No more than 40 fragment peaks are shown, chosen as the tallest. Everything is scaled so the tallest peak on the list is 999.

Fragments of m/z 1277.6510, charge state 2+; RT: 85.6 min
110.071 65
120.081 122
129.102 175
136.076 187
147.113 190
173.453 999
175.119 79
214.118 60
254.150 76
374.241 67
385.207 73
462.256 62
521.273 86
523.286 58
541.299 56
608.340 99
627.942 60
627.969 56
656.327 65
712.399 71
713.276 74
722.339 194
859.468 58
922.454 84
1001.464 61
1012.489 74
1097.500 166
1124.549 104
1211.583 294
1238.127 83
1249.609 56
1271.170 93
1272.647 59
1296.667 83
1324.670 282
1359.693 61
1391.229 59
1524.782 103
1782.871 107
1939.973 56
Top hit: LASVSTNVEESIISTTSIMEESVK
Estimated confidence: good, 90%
Modified residues: none; Precursor mass error: +5.6 ppm; Bond coverage: 9 of 23; Protein's organism: Sulfurospirillum multivorans; Precursor neutral mass: 2553.287 Da
Labelled peaks:
110.071 65 none
120.081 122 none
129.102 175 y1-H2O
136.076 187 none
147.113 190 y1
173.453 999 none
175.119 79 none
214.118 60 none
254.150 76 b3-H2O
374.241 67 none
385.207 73 none
462.256 62 y4
521.273 86 none
523.286 58 none
541.299 56 b6-H2O
608.340 99 none
627.942 60 none
627.969 56 none
656.327 65 b7-NH3
712.399 71 none
713.276 74 none
722.339 194 y6
859.468 58 none
922.454 84 y8
1001.464 61 none
1012.489 74 b10-H2O
1097.500 166 none
1124.549 104 y10
1211.583 294 y11
1238.127 83 none
1249.609 56 none
1271.170 93 none
1272.647 59 none
1296.667 83 none
1324.670 282 y12
1359.693 61 none
1391.229 59 none
1524.782 103 y14
1782.871 107 y16
1939.973 56 none

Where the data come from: Organisms in this study: Sulfurospirillum multivorans and Sulfurospirillum cavolei NBRC 109482. Enzyme used for proteolysis: trypsin. MS2 spectra: HCD, acquired on Orbitrap Fusion.